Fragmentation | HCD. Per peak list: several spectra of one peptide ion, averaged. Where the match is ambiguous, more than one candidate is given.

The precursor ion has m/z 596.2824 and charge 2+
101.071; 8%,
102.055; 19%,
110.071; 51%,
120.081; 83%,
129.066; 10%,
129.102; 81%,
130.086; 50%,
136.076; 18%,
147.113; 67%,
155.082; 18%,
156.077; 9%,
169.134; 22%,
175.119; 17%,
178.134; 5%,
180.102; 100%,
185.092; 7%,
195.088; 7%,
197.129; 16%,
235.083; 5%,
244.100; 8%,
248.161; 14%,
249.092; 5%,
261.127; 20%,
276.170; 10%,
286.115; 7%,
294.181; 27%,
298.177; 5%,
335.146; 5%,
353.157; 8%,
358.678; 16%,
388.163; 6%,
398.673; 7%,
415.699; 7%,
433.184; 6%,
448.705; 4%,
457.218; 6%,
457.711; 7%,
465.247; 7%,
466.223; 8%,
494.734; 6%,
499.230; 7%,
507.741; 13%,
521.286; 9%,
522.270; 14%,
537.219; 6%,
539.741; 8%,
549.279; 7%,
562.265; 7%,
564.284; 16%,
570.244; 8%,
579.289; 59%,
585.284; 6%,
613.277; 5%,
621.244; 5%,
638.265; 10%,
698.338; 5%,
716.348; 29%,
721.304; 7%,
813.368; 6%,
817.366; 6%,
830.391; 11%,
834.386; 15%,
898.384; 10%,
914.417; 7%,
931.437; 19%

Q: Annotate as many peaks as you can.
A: y(1) +K = 147.113, y(2) +F = 294.181, y(4) +GN = 465.247, y(5) +G = 522.270, y(6) +G = 579.289, y(7) +H = 716.348, y(7) 2+ = 358.678, y(8) +N = 830.391, y(8) 2+ = 415.699, y(9) +T = 931.437, y(9) 2+ = 466.223, y(10) 2+ +M(ox) = 539.741, b(2) +LM(ox) = 261.127, b(5) +TNH = 613.277, b(9) = 898.384, y(1)-H2O = 129.102, y(1)-NH3 = 130.086, y(2)-H2O = 276.170, y(6)-NH3 = 562.265, y(8)-NH3 = 813.368, y(9)-NH3 = 914.417, y(9)-H2O 2+ = 457.218, y(9)-NH3 2+ = 457.711, y(10)-CH4SO 2+ = 507.741, b(2)-CH4SO = 197.129, b(3)-CH4SO = 298.177, b(5)-CH4SO = 549.279, b(9)-CH4SO = 834.386, a(5) = 585.284, precursor-CH4SO 2+ = 564.284, int HG = 195.088, int M(ox)T = 249.092, int GGGN = 286.115, int TNH-H2O = 335.146, int TNH = 353.157, immonium H = 110.071, immonium F = 120.081

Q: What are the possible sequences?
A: LM(ox)TNHGGGNFK
Confidence: 99%
Other contenders: none in contention